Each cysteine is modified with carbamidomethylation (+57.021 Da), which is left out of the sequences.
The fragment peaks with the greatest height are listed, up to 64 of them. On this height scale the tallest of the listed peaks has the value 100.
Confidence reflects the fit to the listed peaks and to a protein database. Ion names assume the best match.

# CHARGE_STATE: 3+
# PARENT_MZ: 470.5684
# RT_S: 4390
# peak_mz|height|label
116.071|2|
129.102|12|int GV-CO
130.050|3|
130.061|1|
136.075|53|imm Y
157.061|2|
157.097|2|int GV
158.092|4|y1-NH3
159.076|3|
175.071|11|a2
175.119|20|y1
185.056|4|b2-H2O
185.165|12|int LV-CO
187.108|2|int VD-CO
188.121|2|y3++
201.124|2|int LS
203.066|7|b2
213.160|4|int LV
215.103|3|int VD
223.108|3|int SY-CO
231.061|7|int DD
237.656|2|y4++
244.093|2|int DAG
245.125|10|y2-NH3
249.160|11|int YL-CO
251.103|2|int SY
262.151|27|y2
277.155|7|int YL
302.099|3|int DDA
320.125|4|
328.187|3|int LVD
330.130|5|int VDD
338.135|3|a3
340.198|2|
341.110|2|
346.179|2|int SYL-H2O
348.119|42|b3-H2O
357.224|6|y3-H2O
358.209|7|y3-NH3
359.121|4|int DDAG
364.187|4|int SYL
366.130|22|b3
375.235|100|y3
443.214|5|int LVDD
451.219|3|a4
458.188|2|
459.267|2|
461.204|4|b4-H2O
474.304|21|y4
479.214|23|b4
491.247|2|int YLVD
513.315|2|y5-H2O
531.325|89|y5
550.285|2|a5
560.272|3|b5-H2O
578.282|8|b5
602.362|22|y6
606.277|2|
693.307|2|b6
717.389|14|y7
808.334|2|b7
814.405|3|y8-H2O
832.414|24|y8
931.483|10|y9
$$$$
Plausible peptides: {"DSYLVDDAGVLSR": 0.99}
Modified residues: none | Elemental formula: C60H96N16O23 | Intensity explained: 96% | Cleavages seen: 11 of 12 | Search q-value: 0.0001 | Protein: TPM domain-containing protein (KIW84_064017, A0A9D4WBK9) | Neutral mass: 1408.683 Da

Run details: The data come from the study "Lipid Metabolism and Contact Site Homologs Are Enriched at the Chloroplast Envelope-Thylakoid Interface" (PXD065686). The sample analysed here came from Lathyrus oleraceus. Sample conditions: material: chloroplast membrane fraction; extract: sucrose gradient membrane fraction, in-gel tryptic digest. Proteins were proteolysed with trypsin. Instrument of acquisition: Orbitrap Eclipse.